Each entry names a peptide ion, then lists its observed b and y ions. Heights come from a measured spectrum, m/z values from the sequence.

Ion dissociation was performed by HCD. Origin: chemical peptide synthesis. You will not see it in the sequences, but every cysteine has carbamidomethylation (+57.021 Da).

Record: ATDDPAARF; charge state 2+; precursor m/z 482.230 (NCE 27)
166.09 (20) y1 / 173.09 (290) b2 / 281.16 (140) y5^2 / 288.12 (50) b3 / 322.19 (20) y2 / 338.67 (30) y6^2
393.22 (30) y3 / 403.15 (130) b4 / 446.71 (50) y8^2 / 464.26 (70) y4 / 561.31 (999) y5 / 676.34 (220) y6
791.37 (549) y7 / 892.42 (40) y8

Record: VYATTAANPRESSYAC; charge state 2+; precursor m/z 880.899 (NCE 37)
179.05 (769) y1 / 250.09 (390) y2 / 263.14 (999) b2 / 334.18 (260) b3 / 413.15 (40) y3 / 435.22 (40) b4
792.39 (30) b8 / 872.36 (40) y7 / 969.41 (599) y8 / 1045.54 (10) b10 / 1083.45 (310) y9 / 1154.49 (450) y10
1225.53 (400) y11 / 1326.57 (330) y12 / 1348.65 (20) b13 / 1427.62 (250) y13 / 1498.66 (260) y14 / 1511.71 (20) b14
1582.75 (10) b15 / 1661.72 (10) y15

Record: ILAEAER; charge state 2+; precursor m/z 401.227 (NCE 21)
175.12 (10) y1 / 227.18 (300) b2 / 298.21 (30) b3 / 344.68 (40) y6^2 / 375.20 (50) y3 / 504.24 (90) y4
575.28 (999) y5 / 688.36 (180) y6

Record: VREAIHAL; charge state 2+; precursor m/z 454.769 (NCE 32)
132.10 (60) y1 / 203.14 (90) y2 / 256.18 (10) b2 / 353.70 (759) b6^2 / 385.22 (20) b3 / 389.22 (160) b7^2
456.26 (120) b4 / 569.34 (999) b5 / 706.40 (130) b6

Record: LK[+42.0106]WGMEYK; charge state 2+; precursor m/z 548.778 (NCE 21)
147.11 (40) y1 / 284.20 (699) b2 / 310.18 (110) y2 / 439.22 (20) y3 / 470.28 (70) b3 / 492.24 (150) y7^2
527.30 (20) b4 / 570.26 (20) y4 / 627.28 (180) y5 / 658.34 (10) b5 / 787.38 (50) b6 / 813.36 (999) y6
950.44 (20) b7 / 983.47 (60) y7

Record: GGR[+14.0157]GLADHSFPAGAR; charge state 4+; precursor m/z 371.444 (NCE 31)
175.12 (380) y1 / 236.14 (70) y5^2 / 246.16 (90) y2 / 285.17 (10) b3 / 303.18 (999) y3 / 342.19 (10) b4
374.21 (410) y4 / 381.20 (30) y11^3 / 389.70 (539) b8^2 / 433.22 (799) b9^2 / 455.27 (20) b5 / 471.27 (100) y5
506.75 (180) b10^2 / 526.31 (30) b6 / 618.34 (20) y6 / 641.34 (350) b7 / 705.37 (20) y7 / 778.40 (10) b8
865.43 (10) b9

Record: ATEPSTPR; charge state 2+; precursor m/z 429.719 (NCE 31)
173.09 (100) b2 / 175.12 (140) y1 / 272.17 (170) y2 / 279.16 (350) y5^2 / 373.22 (40) y3 / 460.25 (240) y4
557.30 (999) y5 / 686.35 (150) y6

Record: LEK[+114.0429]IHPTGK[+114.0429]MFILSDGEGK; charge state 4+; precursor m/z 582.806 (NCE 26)
147.11 (30) y1 / 204.13 (100) y2 / 243.13 (130) b2 / 296.63 (30) y6^2 / 353.17 (80) y7^2 / 390.20 (120) y4
485.27 (70) b3 / 495.77 (50) b8^2 / 504.27 (100) b11^3 / 505.23 (160) y5 / 541.96 (160) b12^3 / 579.66 (90) b13^3
592.26 (839) y6 / 598.36 (30) b4 / 608.67 (30) b14^3 / 616.84 (80) b9^2 / 682.36 (140) b10^2 / 696.03 (60) y17^3
705.34 (999) y7 / 735.41 (160) b5 / 739.04 (90) y18^3 / 755.90 (250) b11^2 / 797.40 (70) y14^2 / 812.44 (130) b12^2
818.43 (280) y8 / 965.49 (90) y9 / 1096.53 (30) y10

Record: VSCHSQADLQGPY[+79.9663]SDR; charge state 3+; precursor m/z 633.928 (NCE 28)
175.12 (70) y1 / 187.11 (20) b2 / 290.15 (20) y2 / 359.13 (549) y5^2 / 377.18 (50) y3 / 387.64 (929) y6^2
443.18 (280) b8^2 / 451.67 (80) y7^2 / 484.20 (40) b4 / 499.72 (90) b9^2 / 563.75 (50) b10^2 / 571.23 (30) b5
592.26 (70) b11^2 / 620.21 (80) y4 / 699.29 (90) b6 / 717.26 (390) y5 / 770.33 (120) b7 / 774.28 (999) y6
885.35 (739) b8 / 900.85 (30) y15^2 / 998.44 (250) b9 / 1126.49 (190) b10 / 1183.52 (60) b11

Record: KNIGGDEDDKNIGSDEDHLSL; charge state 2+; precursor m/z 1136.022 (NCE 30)
110.07 (102) immonium H / 243.15 (102) b2 / 356.23 (256) b3 / 413.25 (51) b4 / 469.28 (384) y4 / 470.27 (77) b5
584.30 (77) y5 / 585.30 (333) b6 / 713.35 (179) y6 / 714.34 (102) b7 / 828.37 (51) y7 / 829.37 (282) b8
901.89 (128) b17^2 / 915.41 (77) y8 / 944.40 (359) b9 / 958.41 (102) y18^2 / 970.42 (794) b18^2 / 972.43 (410) y9
1014.95 (179) y19^2 / 1026.96 (999) b19^2 / 1070.47 (410) b20^2 / 1071.97 (230) y20^2 / 1072.49 (256) b10 / 1085.51 (128) y10
1186.53 (77) b11 / 1199.55 (128) y11 / 1299.62 (179) b12 / 1327.65 (102) y12 / 1442.68 (77) y13 / 1443.67 (26) b14

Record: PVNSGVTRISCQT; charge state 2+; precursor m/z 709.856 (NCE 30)
120.07 (40) y1 / 197.13 (579) b2 / 248.12 (120) y2 / 311.17 (320) b3 / 398.20 (120) b4 / 406.22 (20) b8^2
408.15 (70) y3 / 455.22 (70) b5 / 495.19 (50) y4 / 506.28 (30) b10^2 / 554.29 (50) b6 / 586.30 (80) b11^2
650.33 (170) b12^2 / 661.33 (30) y12^2 / 764.37 (90) y6 / 811.44 (90) b8 / 865.42 (300) y7 / 924.53 (110) b9
964.49 (120) y8 / 1011.56 (140) b10 / 1021.51 (330) y9 / 1108.54 (330) y10 / 1171.59 (90) b11 / 1222.58 (999) y11
1321.65 (160) y12

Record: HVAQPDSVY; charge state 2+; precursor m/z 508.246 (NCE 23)
182.08 (899) y1 / 237.13 (30) b2 / 281.15 (150) y2 / 308.17 (30) b3 / 324.66 (60) b6^2 / 368.18 (270) y3
417.71 (30) b8^2 / 436.23 (350) b4 / 580.26 (100) y5 / 648.31 (130) b6 / 735.34 (689) b7 / 834.41 (999) b8

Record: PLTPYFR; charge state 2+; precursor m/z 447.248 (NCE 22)
175.12 (10) y1 / 211.14 (519) b2 / 291.66 (40) y4^2 / 312.19 (420) b3 / 342.18 (70) y5^2 / 485.25 (20) y3
582.30 (799) y4 / 683.35 (999) y5 / 796.44 (210) y6

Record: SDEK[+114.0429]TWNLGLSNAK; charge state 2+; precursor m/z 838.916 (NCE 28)
147.11 (70) y1 / 203.07 (70) b2 / 218.15 (120) y2 / 332.11 (50) b3 / 332.19 (110) y3 / 419.22 (380) y4
532.31 (100) y5 / 574.25 (310) b4 / 589.33 (689) y6 / 673.36 (290) y11^2 / 675.29 (200) b5 / 702.41 (380) y7
737.89 (110) y12^2 / 795.40 (30) y13^2 / 816.46 (549) y8 / 861.37 (90) b6 / 975.42 (50) b7 / 1002.54 (789) y9
1088.50 (140) b8 / 1103.58 (999) y10 / 1258.61 (70) b10 / 1345.72 (80) y11